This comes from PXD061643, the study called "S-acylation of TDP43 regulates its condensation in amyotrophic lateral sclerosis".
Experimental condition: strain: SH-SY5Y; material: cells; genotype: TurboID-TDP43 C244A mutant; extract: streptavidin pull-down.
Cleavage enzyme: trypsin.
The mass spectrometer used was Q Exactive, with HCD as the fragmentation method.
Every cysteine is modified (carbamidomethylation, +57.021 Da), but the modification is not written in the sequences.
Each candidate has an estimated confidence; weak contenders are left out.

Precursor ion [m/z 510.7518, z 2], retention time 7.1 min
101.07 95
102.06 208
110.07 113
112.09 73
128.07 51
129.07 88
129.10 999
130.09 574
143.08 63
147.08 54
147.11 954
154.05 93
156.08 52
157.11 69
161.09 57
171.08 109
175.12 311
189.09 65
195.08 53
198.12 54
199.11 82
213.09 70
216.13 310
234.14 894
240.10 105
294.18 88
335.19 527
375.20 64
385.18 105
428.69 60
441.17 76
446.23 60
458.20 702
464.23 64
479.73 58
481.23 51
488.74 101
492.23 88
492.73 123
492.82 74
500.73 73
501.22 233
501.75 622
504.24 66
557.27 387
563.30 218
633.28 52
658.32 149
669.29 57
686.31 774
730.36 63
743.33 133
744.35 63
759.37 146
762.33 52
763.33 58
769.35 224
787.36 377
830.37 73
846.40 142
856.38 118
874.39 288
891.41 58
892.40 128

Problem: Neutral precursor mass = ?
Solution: Subtract 1.00728 from the m/z and multiply the result by 2: 1019.489 Da.

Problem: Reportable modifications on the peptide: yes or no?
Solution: No, there is none to report.

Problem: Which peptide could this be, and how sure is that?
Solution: RGEDVETSK
Assignment confidence: 0.99

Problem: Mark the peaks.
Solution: imm E 102.06, imm R-NH3 112.09, y1-H2O 129.10, y1-NH3 130.09, y1 147.11, internal TS-CO 161.09, internal TS-H2O 171.08, internal TS 189.09, y2-H2O 216.13, y2 234.14, y3 335.19, b7-H2O^2 385.18, b8-H2O^2 428.69, b4-NH3 441.17, y4-H2O 446.23, b4 458.20, y4 464.23, parent-H2O^2 501.75, b5 557.27, y5 563.30, a6 658.32, b6-NH3 669.29, b6 686.31, a7 759.37, b7-H2O 769.35, b7 787.36, a8 846.40, b8-H2O 856.38, b8 874.39
Probable co-eluting peptide: QQEEEAER (2+, m/z 509.73): y1 175.12, y3 375.20, y4 504.24, y5 633.28, y6 762.33